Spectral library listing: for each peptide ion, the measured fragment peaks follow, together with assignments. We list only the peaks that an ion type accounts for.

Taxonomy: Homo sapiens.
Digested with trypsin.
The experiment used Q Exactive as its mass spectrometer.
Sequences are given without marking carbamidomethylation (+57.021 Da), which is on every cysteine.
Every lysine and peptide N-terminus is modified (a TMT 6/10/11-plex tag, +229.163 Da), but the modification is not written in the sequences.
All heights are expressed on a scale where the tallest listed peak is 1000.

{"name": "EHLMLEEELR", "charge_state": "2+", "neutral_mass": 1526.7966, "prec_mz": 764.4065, "mzs": [110.071, 158.092, 175.118, 223.154, 230.169, 241.080, 245.130, 251.149, 259.091, 271.175, 288.202, 331.216, 359.211, 417.244, 468.274, 496.269, 546.285, 581.359, 609.352, 740.394, 853.471, 919.451, 1032.535, 1169.589], "intensities": [434, 228, 738, 117, 1000, 147, 98, 152, 120, 143, 518, 350, 420, 100, 144, 554, 202, 124, 356, 309, 164, 189, 223, 208], "annotation": ["Imm-H", "y1-NH3", "y1", "internal HL-CO", "tag ion", "internal EE-H2O", "internal LM", "internal HL", "internal EE", "y2-NH3", "y2", "a1", "b1", "y3", "a2", "b2", "y4", "a3", "b3", "b4", "b5", "y7", "y8", "y9"]}
P(correct): 99%